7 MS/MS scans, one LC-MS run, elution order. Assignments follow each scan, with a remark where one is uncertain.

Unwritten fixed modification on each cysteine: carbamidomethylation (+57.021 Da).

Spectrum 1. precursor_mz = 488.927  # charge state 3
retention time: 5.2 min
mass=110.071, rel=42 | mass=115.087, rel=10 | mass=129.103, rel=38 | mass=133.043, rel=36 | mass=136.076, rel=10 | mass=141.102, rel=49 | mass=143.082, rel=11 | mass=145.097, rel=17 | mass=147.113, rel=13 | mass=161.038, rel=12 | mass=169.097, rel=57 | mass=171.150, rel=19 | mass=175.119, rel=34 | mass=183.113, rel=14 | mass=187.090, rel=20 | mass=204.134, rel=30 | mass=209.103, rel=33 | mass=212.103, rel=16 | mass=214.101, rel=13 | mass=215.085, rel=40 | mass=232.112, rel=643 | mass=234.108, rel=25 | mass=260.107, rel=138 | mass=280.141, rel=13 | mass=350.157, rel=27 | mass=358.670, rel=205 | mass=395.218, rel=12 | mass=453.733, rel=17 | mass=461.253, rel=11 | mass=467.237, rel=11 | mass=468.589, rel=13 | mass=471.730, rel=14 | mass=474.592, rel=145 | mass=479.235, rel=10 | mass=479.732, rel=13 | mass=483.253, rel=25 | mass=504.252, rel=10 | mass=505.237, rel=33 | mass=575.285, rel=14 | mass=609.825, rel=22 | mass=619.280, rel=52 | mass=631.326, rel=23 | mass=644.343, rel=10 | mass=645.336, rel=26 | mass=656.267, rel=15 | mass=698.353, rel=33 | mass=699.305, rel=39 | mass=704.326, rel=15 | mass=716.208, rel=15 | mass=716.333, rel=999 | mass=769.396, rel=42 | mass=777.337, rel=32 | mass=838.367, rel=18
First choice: unidentified
Neutral mass: 1463.759 Da

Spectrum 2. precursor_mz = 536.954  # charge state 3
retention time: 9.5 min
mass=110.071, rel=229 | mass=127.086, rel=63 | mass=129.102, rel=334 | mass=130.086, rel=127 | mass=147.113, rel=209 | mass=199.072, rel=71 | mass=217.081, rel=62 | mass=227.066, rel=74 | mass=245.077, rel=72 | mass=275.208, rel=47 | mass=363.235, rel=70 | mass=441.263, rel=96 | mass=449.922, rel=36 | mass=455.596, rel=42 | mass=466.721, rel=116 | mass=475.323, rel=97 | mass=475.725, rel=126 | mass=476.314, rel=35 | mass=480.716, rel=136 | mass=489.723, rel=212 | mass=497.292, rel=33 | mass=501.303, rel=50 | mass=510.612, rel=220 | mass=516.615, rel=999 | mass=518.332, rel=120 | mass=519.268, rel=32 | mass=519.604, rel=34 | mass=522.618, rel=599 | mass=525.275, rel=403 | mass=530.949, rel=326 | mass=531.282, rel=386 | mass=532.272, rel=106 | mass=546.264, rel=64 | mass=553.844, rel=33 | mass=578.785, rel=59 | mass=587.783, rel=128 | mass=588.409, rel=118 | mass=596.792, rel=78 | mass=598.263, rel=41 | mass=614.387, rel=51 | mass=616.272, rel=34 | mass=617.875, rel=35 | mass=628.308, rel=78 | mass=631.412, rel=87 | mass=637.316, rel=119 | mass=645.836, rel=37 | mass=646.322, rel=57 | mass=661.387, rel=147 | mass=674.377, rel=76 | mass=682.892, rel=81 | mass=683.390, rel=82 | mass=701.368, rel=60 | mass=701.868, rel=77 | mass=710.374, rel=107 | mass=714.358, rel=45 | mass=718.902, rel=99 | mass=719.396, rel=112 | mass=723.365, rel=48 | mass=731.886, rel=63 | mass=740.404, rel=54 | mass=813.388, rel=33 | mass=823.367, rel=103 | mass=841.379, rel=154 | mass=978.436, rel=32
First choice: EDSQRPGAHLTVK[Carbamyl]K
Confidence in the match: highly likely, 85%
Not ruled out: another sequence or form - less likely, 15%
Theoretical neutral mass: 1607.8380 Da; Share of listed intensity explained: 47%; Backbone bonds with an ion: 9 of 13; Neutral mass: 1607.840 Da
Matched peaks:
mass=110.071, rel=229, annotation=immonium H | mass=127.086, rel=63, annotation=? | mass=129.102, rel=334, annotation=y1-H2O | mass=130.086, rel=127, annotation=y1-NH3 | mass=147.113, rel=209, annotation=y1 | mass=199.072, rel=71, annotation=? | mass=217.081, rel=62, annotation=a2 | mass=227.066, rel=74, annotation=b2-H2O | mass=245.077, rel=72, annotation=b2 | mass=275.208, rel=47, annotation=? | mass=363.235, rel=70, annotation=? | mass=441.263, rel=96, annotation=? | mass=449.922, rel=36, annotation=? | mass=455.596, rel=42, annotation=y12³⁺ | mass=466.721, rel=116, annotation=? | mass=475.323, rel=97, annotation=? | mass=475.725, rel=126, annotation=? | mass=476.314, rel=35, annotation=? | mass=480.716, rel=136, annotation=b9-H2O²⁺ | mass=489.723, rel=212, annotation=b9²⁺ | mass=497.292, rel=33, annotation=y9²⁺ | mass=501.303, rel=50, annotation=y4-NH3 | mass=510.612, rel=220, annotation=? | mass=516.615, rel=999, annotation=? | mass=518.332, rel=120, annotation=y4 | mass=519.268, rel=32, annotation=? | mass=519.604, rel=34, annotation=? | mass=522.618, rel=599, annotation=? | mass=525.275, rel=403, annotation=? | mass=530.949, rel=326, annotation=parent-H2O³⁺ | mass=531.282, rel=386, annotation=parent-NH3³⁺ | mass=532.272, rel=106, annotation=? | mass=546.264, rel=64, annotation=b10²⁺ | mass=553.844, rel=33, annotation=? | mass=578.785, rel=59, annotation=? | mass=587.783, rel=128, annotation=b11-H2O²⁺ | mass=588.409, rel=118, annotation=? | mass=596.792, rel=78, annotation=b11²⁺ | mass=598.263, rel=41, annotation=b5-H2O | mass=614.387, rel=51, annotation=y5-NH3 | mass=616.272, rel=34, annotation=b5 | mass=617.875, rel=35, annotation=? | mass=628.308, rel=78, annotation=? | mass=631.412, rel=87, annotation=y5 | mass=637.316, rel=119, annotation=b12-H2O²⁺ | mass=645.836, rel=37, annotation=? | mass=646.322, rel=57, annotation=b12²⁺ | mass=661.387, rel=147, annotation=? | mass=674.377, rel=76, annotation=y12-NH3²⁺ | mass=682.892, rel=81, annotation=y12²⁺ | mass=683.390, rel=82, annotation=y12²⁺ M+1 | mass=701.368, rel=60, annotation=? | mass=701.868, rel=77, annotation=? | mass=710.374, rel=107, annotation=? | mass=714.358, rel=45, annotation=? | mass=718.902, rel=99, annotation=? | mass=719.396, rel=112, annotation=? | mass=723.365, rel=48, annotation=b13-NH3²⁺ | mass=731.886, rel=63, annotation=? | mass=740.404, rel=54, annotation=y13²⁺ | mass=813.388, rel=33, annotation=a8 | mass=823.367, rel=103, annotation=b8-H2O | mass=841.379, rel=154, annotation=b8 | mass=978.436, rel=32, annotation=b9

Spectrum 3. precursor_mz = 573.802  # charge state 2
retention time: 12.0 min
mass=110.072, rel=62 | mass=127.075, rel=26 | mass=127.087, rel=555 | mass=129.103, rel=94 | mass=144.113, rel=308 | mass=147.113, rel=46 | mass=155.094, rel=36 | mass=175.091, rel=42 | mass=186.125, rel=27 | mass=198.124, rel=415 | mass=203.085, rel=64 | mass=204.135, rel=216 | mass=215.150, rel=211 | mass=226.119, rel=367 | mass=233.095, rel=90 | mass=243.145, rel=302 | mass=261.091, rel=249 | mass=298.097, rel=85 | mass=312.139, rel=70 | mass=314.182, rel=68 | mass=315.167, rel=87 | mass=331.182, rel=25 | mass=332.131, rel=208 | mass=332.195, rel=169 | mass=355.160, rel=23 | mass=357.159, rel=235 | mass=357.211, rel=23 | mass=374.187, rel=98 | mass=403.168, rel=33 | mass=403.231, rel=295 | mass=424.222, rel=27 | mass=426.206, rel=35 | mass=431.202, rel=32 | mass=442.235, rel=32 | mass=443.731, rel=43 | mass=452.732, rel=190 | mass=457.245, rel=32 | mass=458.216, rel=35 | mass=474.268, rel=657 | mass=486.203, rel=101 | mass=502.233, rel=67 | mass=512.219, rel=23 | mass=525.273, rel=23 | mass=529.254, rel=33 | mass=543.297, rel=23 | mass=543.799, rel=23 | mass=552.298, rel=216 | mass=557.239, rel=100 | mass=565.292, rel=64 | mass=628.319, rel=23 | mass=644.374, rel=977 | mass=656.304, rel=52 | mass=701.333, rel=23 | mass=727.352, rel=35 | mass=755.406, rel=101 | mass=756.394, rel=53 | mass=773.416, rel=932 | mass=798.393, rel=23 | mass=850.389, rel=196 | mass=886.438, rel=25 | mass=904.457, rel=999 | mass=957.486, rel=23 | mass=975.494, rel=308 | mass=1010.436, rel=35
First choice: K[Carbamyl]AMEAVAAQGK
Confidence in the match: highly likely, 90%
Not ruled out: n/a
Theoretical neutral mass: 1145.5863 Da; Share of listed intensity explained: 78%; Backbone bonds with an ion: 9 of 10; Neutral mass: 1145.589 Da
Matched peaks:
mass=110.072, rel=62, annotation=? | mass=127.075, rel=26, annotation=? | mass=127.087, rel=555, annotation=? | mass=129.103, rel=94, annotation=y1-H2O | mass=144.113, rel=308, annotation=a1 | mass=147.113, rel=46, annotation=y1 | mass=155.094, rel=36, annotation=? | mass=175.091, rel=42, annotation=internal AM-CO | mass=186.125, rel=27, annotation=y2-H2O | mass=198.124, rel=415, annotation=? | mass=203.085, rel=64, annotation=internal AM | mass=204.135, rel=216, annotation=y2 | mass=215.150, rel=211, annotation=a2 | mass=226.119, rel=367, annotation=b2-NH3 | mass=233.095, rel=90, annotation=internal ME-CO | mass=243.145, rel=302, annotation=b2 | mass=261.091, rel=249, annotation=internal ME | mass=298.097, rel=85, annotation=? | mass=312.139, rel=70, annotation=? | mass=314.182, rel=68, annotation=y3-H2O | mass=315.167, rel=87, annotation=y3-NH3 | mass=331.182, rel=25, annotation=? | mass=332.131, rel=208, annotation=internal AME | mass=332.195, rel=169, annotation=y3 | mass=355.160, rel=23, annotation=? | mass=357.159, rel=235, annotation=b3-NH3 | mass=357.211, rel=23, annotation=? | mass=374.187, rel=98, annotation=b3 | mass=403.168, rel=33, annotation=internal AMEA | mass=403.231, rel=295, annotation=y4 | mass=424.222, rel=27, annotation=? | mass=426.206, rel=35, annotation=? | mass=431.202, rel=32, annotation=? | mass=442.235, rel=32, annotation=? | mass=443.731, rel=43, annotation=y9-H2O²⁺ | mass=452.732, rel=190, annotation=y9²⁺ | mass=457.245, rel=32, annotation=y5-NH3 | mass=458.216, rel=35, annotation=? | mass=474.268, rel=657, annotation=y5 | mass=486.203, rel=101, annotation=b4-NH3 | mass=502.233, rel=67, annotation=? | mass=512.219, rel=23, annotation=? | mass=525.273, rel=23, annotation=? | mass=529.254, rel=33, annotation=? | mass=543.297, rel=23, annotation=? | mass=543.799, rel=23, annotation=? | mass=552.298, rel=216, annotation=? | mass=557.239, rel=100, annotation=b5-NH3 | mass=565.292, rel=64, annotation=parent-NH3²⁺ | mass=628.319, rel=23, annotation=? | mass=644.374, rel=977, annotation=y7 | mass=656.304, rel=52, annotation=b6-NH3 | mass=701.333, rel=23, annotation=? | mass=727.352, rel=35, annotation=b7-NH3 | mass=755.406, rel=101, annotation=y8-H2O | mass=756.394, rel=53, annotation=y8-NH3 | mass=773.416, rel=932, annotation=y8 | mass=798.393, rel=23, annotation=? | mass=850.389, rel=196, annotation=? | mass=886.438, rel=25, annotation=y9-H2O | mass=904.457, rel=999, annotation=y9 | mass=957.486, rel=23, annotation=y10-H2O | mass=975.494, rel=308, annotation=y10 | mass=1010.436, rel=35, annotation=?

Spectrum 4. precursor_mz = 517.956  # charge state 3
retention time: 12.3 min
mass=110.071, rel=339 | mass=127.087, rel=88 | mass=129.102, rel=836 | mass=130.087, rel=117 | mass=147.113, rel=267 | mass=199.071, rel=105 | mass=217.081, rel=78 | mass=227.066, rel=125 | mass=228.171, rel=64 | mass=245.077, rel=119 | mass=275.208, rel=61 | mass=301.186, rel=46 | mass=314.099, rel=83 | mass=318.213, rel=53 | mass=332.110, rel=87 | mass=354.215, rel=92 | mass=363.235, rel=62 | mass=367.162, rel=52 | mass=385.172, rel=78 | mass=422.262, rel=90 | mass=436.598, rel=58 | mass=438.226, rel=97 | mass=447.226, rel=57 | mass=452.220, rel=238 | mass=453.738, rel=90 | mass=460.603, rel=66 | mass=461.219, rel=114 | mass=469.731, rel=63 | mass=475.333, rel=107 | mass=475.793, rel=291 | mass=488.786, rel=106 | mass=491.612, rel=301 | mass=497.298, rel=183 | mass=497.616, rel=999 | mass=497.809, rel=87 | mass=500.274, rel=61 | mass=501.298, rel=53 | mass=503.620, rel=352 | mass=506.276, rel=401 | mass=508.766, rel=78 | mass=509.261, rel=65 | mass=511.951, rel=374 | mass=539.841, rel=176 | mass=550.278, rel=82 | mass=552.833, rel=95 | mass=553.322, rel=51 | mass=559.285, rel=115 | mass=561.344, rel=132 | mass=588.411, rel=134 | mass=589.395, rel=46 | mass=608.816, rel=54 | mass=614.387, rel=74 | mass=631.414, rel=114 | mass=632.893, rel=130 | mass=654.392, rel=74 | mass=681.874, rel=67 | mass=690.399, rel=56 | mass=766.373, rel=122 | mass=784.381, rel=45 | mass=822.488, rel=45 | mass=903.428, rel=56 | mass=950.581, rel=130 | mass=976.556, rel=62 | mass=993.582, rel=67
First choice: EDSVKPGAHLTVK[Carbamyl]K
Confidence in the match: highly likely, 85%
Not ruled out: another sequence or form - less likely, 15%
Theoretical neutral mass: 1550.8417 Da; Share of listed intensity explained: 51%; Backbone bonds with an ion: 8 of 13; Neutral mass: 1550.846 Da
Matched peaks:
mass=110.071, rel=339, annotation=immonium H | mass=127.087, rel=88, annotation=? | mass=129.102, rel=836, annotation=y1-H2O | mass=130.087, rel=117, annotation=y1-NH3 | mass=147.113, rel=267, annotation=y1 | mass=199.071, rel=105, annotation=? | mass=217.081, rel=78, annotation=a2 | mass=227.066, rel=125, annotation=b2-H2O | mass=228.171, rel=64, annotation=? | mass=245.077, rel=119, annotation=b2 | mass=275.208, rel=61, annotation=? | mass=301.186, rel=46, annotation=y2-NH3 | mass=314.099, rel=83, annotation=b3-H2O | mass=318.213, rel=53, annotation=y2 | mass=332.110, rel=87, annotation=b3 | mass=354.215, rel=92, annotation=internal KPGA | mass=363.235, rel=62, annotation=? | mass=367.162, rel=52, annotation=? | mass=385.172, rel=78, annotation=? | mass=422.262, rel=90, annotation=? | mass=436.598, rel=58, annotation=y12³⁺ | mass=438.226, rel=97, annotation=? | mass=447.226, rel=57, annotation=? | mass=452.220, rel=238, annotation=b9-H2O²⁺ | mass=453.738, rel=90, annotation=? | mass=460.603, rel=66, annotation=? | mass=461.219, rel=114, annotation=b9²⁺ | mass=469.731, rel=63, annotation=? | mass=475.333, rel=107, annotation=? | mass=475.793, rel=291, annotation=? | mass=488.786, rel=106, annotation=y9-NH3²⁺ | mass=491.612, rel=301, annotation=? | mass=497.298, rel=183, annotation=y9²⁺ | mass=497.616, rel=999, annotation=? | mass=497.809, rel=87, annotation=? | mass=500.274, rel=61, annotation=? | mass=501.298, rel=53, annotation=y4-NH3 | mass=503.620, rel=352, annotation=? | mass=506.276, rel=401, annotation=? | mass=508.766, rel=78, annotation=b10-H2O²⁺ | mass=509.261, rel=65, annotation=b10-NH3²⁺ | mass=511.951, rel=374, annotation=parent-H2O³⁺ | mass=539.841, rel=176, annotation=? | mass=550.278, rel=82, annotation=? | mass=552.833, rel=95, annotation=y10-NH3²⁺ | mass=553.322, rel=51, annotation=? | mass=559.285, rel=115, annotation=b11-H2O²⁺ | mass=561.344, rel=132, annotation=y10²⁺ | mass=588.411, rel=134, annotation=? | mass=589.395, rel=46, annotation=? | mass=608.816, rel=54, annotation=b12-H2O²⁺ | mass=614.387, rel=74, annotation=y5-NH3 | mass=631.414, rel=114, annotation=y5 | mass=632.893, rel=130, annotation=? | mass=654.392, rel=74, annotation=y12²⁺ | mass=681.874, rel=67, annotation=? | mass=690.399, rel=56, annotation=? | mass=766.373, rel=122, annotation=b8-H2O | mass=784.381, rel=45, annotation=b8 | mass=822.488, rel=45, annotation=y7-NH3 | mass=903.428, rel=56, annotation=b9-H2O | mass=950.581, rel=130, annotation=? | mass=976.556, rel=62, annotation=y9-NH3 | mass=993.582, rel=67, annotation=y9

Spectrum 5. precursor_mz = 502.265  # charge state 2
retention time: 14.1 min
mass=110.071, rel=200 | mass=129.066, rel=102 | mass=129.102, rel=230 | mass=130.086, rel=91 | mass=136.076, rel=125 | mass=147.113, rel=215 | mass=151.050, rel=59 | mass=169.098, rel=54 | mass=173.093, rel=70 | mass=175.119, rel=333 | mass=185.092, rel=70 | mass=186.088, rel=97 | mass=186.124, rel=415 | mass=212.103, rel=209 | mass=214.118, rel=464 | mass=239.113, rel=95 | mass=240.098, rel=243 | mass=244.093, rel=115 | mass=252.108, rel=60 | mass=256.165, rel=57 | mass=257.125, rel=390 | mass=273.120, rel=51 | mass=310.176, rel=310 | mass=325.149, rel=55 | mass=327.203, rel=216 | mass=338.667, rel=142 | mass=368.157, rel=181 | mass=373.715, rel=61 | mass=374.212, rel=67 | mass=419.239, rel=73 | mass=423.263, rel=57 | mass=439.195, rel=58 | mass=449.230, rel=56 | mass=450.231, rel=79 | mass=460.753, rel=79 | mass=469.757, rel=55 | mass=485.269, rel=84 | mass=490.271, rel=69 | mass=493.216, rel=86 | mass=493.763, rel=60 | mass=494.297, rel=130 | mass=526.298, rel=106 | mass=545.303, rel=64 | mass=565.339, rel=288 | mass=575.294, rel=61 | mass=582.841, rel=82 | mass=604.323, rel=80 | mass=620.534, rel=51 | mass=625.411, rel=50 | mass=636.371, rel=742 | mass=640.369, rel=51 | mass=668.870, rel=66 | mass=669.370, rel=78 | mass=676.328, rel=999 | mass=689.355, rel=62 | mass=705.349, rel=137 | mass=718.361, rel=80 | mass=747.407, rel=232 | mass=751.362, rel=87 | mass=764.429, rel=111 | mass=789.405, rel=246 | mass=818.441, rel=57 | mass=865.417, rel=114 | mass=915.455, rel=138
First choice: ANAQ[Ammonia-loss]AAALYK
Confidence in the match: more likely than not, 70%
Not ruled out: another sequence or form - less likely, 30%
Neutral mass: 1002.515 Da
Matched peaks:
mass=110.071, rel=200, annotation=? | mass=129.066, rel=102, annotation=? | mass=129.102, rel=230, annotation=y1-H2O | mass=130.086, rel=91, annotation=y1-NH3 | mass=136.076, rel=125, annotation=immonium Y | mass=147.113, rel=215, annotation=y1 | mass=151.050, rel=59, annotation=? | mass=169.098, rel=54, annotation=? | mass=173.093, rel=70, annotation=? | mass=175.119, rel=333, annotation=? | mass=185.092, rel=70, annotation=? | mass=186.088, rel=97, annotation=b2 | mass=186.124, rel=415, annotation=? | mass=212.103, rel=209, annotation=? | mass=214.118, rel=464, annotation=internal AAA | mass=239.113, rel=95, annotation=b3-H2O | mass=240.098, rel=243, annotation=b3-NH3 | mass=244.093, rel=115, annotation=? | mass=252.108, rel=60, annotation=? | mass=256.165, rel=57, annotation=internal AAL | mass=257.125, rel=390, annotation=b3 | mass=273.120, rel=51, annotation=? | mass=310.176, rel=310, annotation=y2 | mass=325.149, rel=55, annotation=internal AQ[Ammonia-loss]AA | mass=327.203, rel=216, annotation=internal AAAL | mass=338.667, rel=142, annotation=? | mass=368.157, rel=181, annotation=b4 | mass=373.715, rel=61, annotation=? | mass=374.212, rel=67, annotation=y7²⁺ | mass=419.239, rel=73, annotation=? | mass=423.263, rel=57, annotation=y3 | mass=439.195, rel=58, annotation=b5 | mass=449.230, rel=56, annotation=? | mass=450.231, rel=79, annotation=? | mass=460.753, rel=79, annotation=? | mass=469.757, rel=55, annotation=? | mass=485.269, rel=84, annotation=? | mass=490.271, rel=69, annotation=? | mass=493.216, rel=86, annotation=? | mass=493.763, rel=60, annotation=? | mass=494.297, rel=130, annotation=y4 | mass=526.298, rel=106, annotation=? | mass=545.303, rel=64, annotation=? | mass=565.339, rel=288, annotation=y5 | mass=575.294, rel=61, annotation=? | mass=582.841, rel=82, annotation=? | mass=604.323, rel=80, annotation=? | mass=620.534, rel=51, annotation=? | mass=625.411, rel=50, annotation=? | mass=636.371, rel=742, annotation=y6 | mass=640.369, rel=51, annotation=? | mass=668.870, rel=66, annotation=? | mass=669.370, rel=78, annotation=? | mass=676.328, rel=999, annotation=? | mass=689.355, rel=62, annotation=? | mass=705.349, rel=137, annotation=? | mass=718.361, rel=80, annotation=? | mass=747.407, rel=232, annotation=y7 | mass=751.362, rel=87, annotation=? | mass=764.429, rel=111, annotation=? | mass=789.405, rel=246, annotation=? | mass=818.441, rel=57, annotation=y8 | mass=865.417, rel=114, annotation=? | mass=915.455, rel=138, annotation=y9-NH3

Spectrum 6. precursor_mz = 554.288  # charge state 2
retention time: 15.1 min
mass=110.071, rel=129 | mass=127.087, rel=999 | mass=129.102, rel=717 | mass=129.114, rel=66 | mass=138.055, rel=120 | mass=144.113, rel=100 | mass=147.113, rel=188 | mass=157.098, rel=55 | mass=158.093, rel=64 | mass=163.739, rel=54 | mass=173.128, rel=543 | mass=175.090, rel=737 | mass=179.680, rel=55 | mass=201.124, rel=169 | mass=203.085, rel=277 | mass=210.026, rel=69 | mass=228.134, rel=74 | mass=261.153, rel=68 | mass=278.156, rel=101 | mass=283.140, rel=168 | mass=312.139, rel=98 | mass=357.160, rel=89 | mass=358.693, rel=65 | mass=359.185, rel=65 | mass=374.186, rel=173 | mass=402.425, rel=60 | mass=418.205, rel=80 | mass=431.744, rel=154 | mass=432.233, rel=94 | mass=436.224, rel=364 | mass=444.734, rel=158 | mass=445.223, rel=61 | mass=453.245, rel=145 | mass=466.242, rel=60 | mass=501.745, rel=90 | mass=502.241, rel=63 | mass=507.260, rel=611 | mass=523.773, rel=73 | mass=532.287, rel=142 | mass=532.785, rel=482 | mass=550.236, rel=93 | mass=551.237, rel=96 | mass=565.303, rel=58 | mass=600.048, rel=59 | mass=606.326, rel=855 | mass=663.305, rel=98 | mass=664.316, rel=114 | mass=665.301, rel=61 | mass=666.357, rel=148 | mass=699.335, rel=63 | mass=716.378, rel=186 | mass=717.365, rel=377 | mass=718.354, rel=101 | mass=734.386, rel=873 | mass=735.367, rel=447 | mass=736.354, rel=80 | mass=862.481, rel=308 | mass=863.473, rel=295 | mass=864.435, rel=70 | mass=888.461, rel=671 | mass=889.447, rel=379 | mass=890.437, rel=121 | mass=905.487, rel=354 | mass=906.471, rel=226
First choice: AMK[Carbamyl]QVAGTMK
Confidence in the match: highly likely, 90%
Not ruled out: n/a
Theoretical neutral mass: 1106.5576 Da; Share of listed intensity explained: 52%; Backbone bonds with an ion: 7 of 9; Neutral mass: 1106.561 Da
Matched peaks:
mass=110.071, rel=129, annotation=? | mass=127.087, rel=999, annotation=? | mass=129.102, rel=717, annotation=y1-H2O | mass=129.114, rel=66, annotation=? | mass=138.055, rel=120, annotation=? | mass=144.113, rel=100, annotation=? | mass=147.113, rel=188, annotation=y1 | mass=157.098, rel=55, annotation=? | mass=158.093, rel=64, annotation=? | mass=163.739, rel=54, annotation=? | mass=173.128, rel=543, annotation=? | mass=175.090, rel=737, annotation=a2 | mass=179.680, rel=55, annotation=? | mass=201.124, rel=169, annotation=? | mass=203.085, rel=277, annotation=b2 | mass=210.026, rel=69, annotation=? | mass=228.134, rel=74, annotation=internal QV | mass=261.153, rel=68, annotation=? | mass=278.156, rel=101, annotation=y2 | mass=283.140, rel=168, annotation=? | mass=312.139, rel=98, annotation=? | mass=357.160, rel=89, annotation=b3-NH3 | mass=358.693, rel=65, annotation=y7-H2O²⁺ | mass=359.185, rel=65, annotation=y7-NH3²⁺ | mass=374.186, rel=173, annotation=b3 | mass=402.425, rel=60, annotation=? | mass=418.205, rel=80, annotation=y4-H2O | mass=431.744, rel=154, annotation=? | mass=432.233, rel=94, annotation=? | mass=436.224, rel=364, annotation=y4 | mass=444.734, rel=158, annotation=y8-NH3²⁺ | mass=445.223, rel=61, annotation=? | mass=453.245, rel=145, annotation=y8²⁺ | mass=466.242, rel=60, annotation=? | mass=501.745, rel=90, annotation=? | mass=502.241, rel=63, annotation=b4 | mass=507.260, rel=611, annotation=y5 | mass=523.773, rel=73, annotation=? | mass=532.287, rel=142, annotation=? | mass=532.785, rel=482, annotation=? | mass=550.236, rel=93, annotation=? | mass=551.237, rel=96, annotation=? | mass=565.303, rel=58, annotation=? | mass=600.048, rel=59, annotation=? | mass=606.326, rel=855, annotation=y6 | mass=663.305, rel=98, annotation=? | mass=664.316, rel=114, annotation=? | mass=665.301, rel=61, annotation=? | mass=666.357, rel=148, annotation=? | mass=699.335, rel=63, annotation=? | mass=716.378, rel=186, annotation=y7-H2O | mass=717.365, rel=377, annotation=y7-NH3 | mass=718.354, rel=101, annotation=? | mass=734.386, rel=873, annotation=y7 | mass=735.367, rel=447, annotation=? | mass=736.354, rel=80, annotation=? | mass=862.481, rel=308, annotation=? | mass=863.473, rel=295, annotation=? | mass=864.435, rel=70, annotation=? | mass=888.461, rel=671, annotation=y8-NH3 | mass=889.447, rel=379, annotation=? | mass=890.437, rel=121, annotation=? | mass=905.487, rel=354, annotation=y8 | mass=906.471, rel=226, annotation=?

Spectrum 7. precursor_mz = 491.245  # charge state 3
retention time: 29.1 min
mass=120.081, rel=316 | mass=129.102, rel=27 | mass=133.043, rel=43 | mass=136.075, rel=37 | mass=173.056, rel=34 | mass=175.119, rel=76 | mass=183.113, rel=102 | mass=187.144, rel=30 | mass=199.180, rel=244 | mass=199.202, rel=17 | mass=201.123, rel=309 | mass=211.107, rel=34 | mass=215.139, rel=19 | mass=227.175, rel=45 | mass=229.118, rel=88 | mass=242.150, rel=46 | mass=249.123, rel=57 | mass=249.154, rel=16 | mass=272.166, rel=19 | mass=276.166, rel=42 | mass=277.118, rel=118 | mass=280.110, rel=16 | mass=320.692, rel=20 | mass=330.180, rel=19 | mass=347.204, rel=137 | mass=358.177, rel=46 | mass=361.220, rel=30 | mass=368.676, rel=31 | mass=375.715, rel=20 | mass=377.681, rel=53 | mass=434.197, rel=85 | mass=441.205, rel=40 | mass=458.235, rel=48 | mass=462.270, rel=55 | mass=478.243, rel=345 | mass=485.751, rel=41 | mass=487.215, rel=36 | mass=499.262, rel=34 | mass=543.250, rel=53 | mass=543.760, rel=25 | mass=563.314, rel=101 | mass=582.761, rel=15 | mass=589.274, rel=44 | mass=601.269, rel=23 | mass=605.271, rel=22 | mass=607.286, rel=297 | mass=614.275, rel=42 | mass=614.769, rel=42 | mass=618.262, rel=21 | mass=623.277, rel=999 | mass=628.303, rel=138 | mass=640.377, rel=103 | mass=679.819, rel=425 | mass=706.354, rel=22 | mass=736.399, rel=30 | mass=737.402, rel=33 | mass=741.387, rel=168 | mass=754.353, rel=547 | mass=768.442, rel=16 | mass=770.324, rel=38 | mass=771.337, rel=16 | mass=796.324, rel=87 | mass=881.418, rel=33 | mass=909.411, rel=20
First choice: IICDNTGITTVSR with a sodium ion in place of a proton (+21.982 Da); the site is not settled
Confidence in the match: highly likely, 90%
Not ruled out: n/a
Neutral mass: 1470.713 Da
Matched peaks:
mass=120.081, rel=316, annotation=? | mass=129.102, rel=27, annotation=? | mass=133.043, rel=43, annotation=immonium C(cam) | mass=136.075, rel=37, annotation=? | mass=173.056, rel=34, annotation=? | mass=175.119, rel=76, annotation=y1 | mass=183.113, rel=102, annotation=? | mass=187.144, rel=30, annotation=? | mass=199.180, rel=244, annotation=a2 | mass=199.202, rel=17, annotation=? | mass=201.123, rel=309, annotation=? | mass=211.107, rel=34, annotation=? | mass=215.139, rel=19, annotation=? | mass=227.175, rel=45, annotation=b2 | mass=229.118, rel=88, annotation=? | mass=242.150, rel=46, annotation=? | mass=249.123, rel=57, annotation=? | mass=249.154, rel=16, annotation=? | mass=272.166, rel=19, annotation=? | mass=276.166, rel=42, annotation=? | mass=277.118, rel=118, annotation=? | mass=280.110, rel=16, annotation=? | mass=320.692, rel=20, annotation=? | mass=330.180, rel=19, annotation=? | mass=347.204, rel=137, annotation=? | mass=358.177, rel=46, annotation=? | mass=361.220, rel=30, annotation=y3 | mass=368.676, rel=31, annotation=? | mass=375.715, rel=20, annotation=? | mass=377.681, rel=53, annotation=? | mass=434.197, rel=85, annotation=? | mass=441.205, rel=40, annotation=? | mass=458.235, rel=48, annotation=? | mass=462.270, rel=55, annotation=y4 | mass=478.243, rel=345, annotation=? | mass=485.751, rel=41, annotation=? | mass=487.215, rel=36, annotation=? | mass=499.262, rel=34, annotation=? | mass=543.250, rel=53, annotation=? | mass=543.760, rel=25, annotation=? | mass=563.314, rel=101, annotation=y5 | mass=582.761, rel=15, annotation=? | mass=589.274, rel=44, annotation=? | mass=601.269, rel=23, annotation=? | mass=605.271, rel=22, annotation=? | mass=607.286, rel=297, annotation=? | mass=614.275, rel=42, annotation=y11-H2O²⁺ | mass=614.769, rel=42, annotation=y11-NH3²⁺ | mass=618.262, rel=21, annotation=? | mass=623.277, rel=999, annotation=y11²⁺ | mass=628.303, rel=138, annotation=? | mass=640.377, rel=103, annotation=? | mass=679.819, rel=425, annotation=y12²⁺ | mass=706.354, rel=22, annotation=? | mass=736.399, rel=30, annotation=? | mass=737.402, rel=33, annotation=? | mass=741.387, rel=168, annotation=? | mass=754.353, rel=547, annotation=? | mass=768.442, rel=16, annotation=? | mass=770.324, rel=38, annotation=? | mass=771.337, rel=16, annotation=? | mass=796.324, rel=87, annotation=b7 | mass=881.418, rel=33, annotation=a8 | mass=909.411, rel=20, annotation=b8

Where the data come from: Species of origin: Homo sapiens. Sample conditions: material: colon biopsy tissue; clinical group: severe ulcerative colitis; treatment: none (no infliximab history). Enzyme: trypsin. Fragmentation by HCD; spectra measured on Orbitrap Exploris 480.